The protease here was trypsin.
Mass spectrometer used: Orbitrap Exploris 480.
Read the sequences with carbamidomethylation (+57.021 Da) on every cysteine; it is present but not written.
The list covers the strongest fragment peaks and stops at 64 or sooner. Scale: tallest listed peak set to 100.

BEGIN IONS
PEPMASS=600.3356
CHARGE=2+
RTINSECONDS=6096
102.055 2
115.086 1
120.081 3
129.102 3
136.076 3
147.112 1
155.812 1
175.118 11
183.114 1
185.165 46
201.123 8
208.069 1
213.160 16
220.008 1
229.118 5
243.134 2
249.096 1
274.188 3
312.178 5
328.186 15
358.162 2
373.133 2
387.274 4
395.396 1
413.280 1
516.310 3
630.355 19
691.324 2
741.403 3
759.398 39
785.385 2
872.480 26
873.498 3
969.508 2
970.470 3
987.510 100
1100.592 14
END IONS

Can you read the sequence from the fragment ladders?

From precursor m/z 600.3356 and charge 2+, the neutral mass comes to 1198.657 Da.

y fragments, read from the C-terminus, starting with one water and one proton (19.018):
y1 175.118: +156.100 = R
y2 274.188: +99.070 = V
y3 387.274: +113.086 = L/I
y4 516.310: +129.036 = E
y5 630.355: +114.045 = N
y6 759.398: +129.043 = E
y7 872.480: +113.082 = L/I
y8 987.510: +115.030 = D
y9 1100.592: +113.082 = L/I
Final y -> MH+: 99.07 = V

Reading the b ions from the N-terminus, with a proton (1.007) as the start:
b2 213.160: +212.153 = possibly L/I + V
b3 328.186: +115.026 = D

The match is VLDIENEIVR (calculated mass 1198.656 Da). Caveat: nothing in these steps tells L from I.

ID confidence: almost certain
Identified fragments: 175.12 -> y1+; 274.19 -> y2+; 387.27 -> y3+; 516.31 -> y4+; 630.36 -> y5+; 759.40 -> y6+; 872.48 -> y7+; 987.51 -> y8+; 1100.59 -> y9+; 213.16 -> b2+; 328.19 -> b3+; 185.17 -> a2+; 201.12 -> internal LD-CO; 229.12 -> internal LD; 243.13 -> internal IE; 358.16 -> internal DIE; 373.13 -> internal ENE; 102.06 -> immonium E